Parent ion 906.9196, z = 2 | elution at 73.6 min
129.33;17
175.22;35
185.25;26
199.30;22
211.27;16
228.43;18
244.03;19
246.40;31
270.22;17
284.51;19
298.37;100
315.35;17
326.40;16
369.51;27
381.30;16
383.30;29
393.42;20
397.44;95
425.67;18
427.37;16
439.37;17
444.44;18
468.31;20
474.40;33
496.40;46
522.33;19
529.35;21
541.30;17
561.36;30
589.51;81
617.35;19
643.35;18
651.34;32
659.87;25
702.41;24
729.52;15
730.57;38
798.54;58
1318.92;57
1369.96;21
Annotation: y_1 at 175.22; y_2 at 246.40; y_3 at 393.42; y_4 at 522.33; y_5 at 651.34; y_6 at 798.54; y_11 at 1369.96; b_4 at 444.44; y_2-H2O at 228.43; b_2-H2O at 199.30; b_3-H2O at 298.37; b_4-NH3 at 427.37; b_5-H2O at 541.30
Possible sequences:
#1 ESVQDEN(+0.98)LVFEEFAR, probability 0.85
#2 ESVQ(+0.98)DENLVFEEFAR, probability 0.05
Calculated monoisotopic mass: 1811.8214 Da
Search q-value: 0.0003
From protein: S-arrestin (Sag, P20443)
Organism: Mus musculus
Observed mass: 1811.825 Da

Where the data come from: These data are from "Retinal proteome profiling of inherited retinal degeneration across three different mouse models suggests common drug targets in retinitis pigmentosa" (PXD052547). Source organism: Mus musculus. Recorded for this sample: material: retina; genotype: RhoP23H/WT heterozygous; health: retinitis pigmentosa model (autosomal dominant). Protease used: trypsin. Acquired on Orbitrap Fusion Lumos with HCD. The fragment scans are low resolution (about ±0.5 m/z).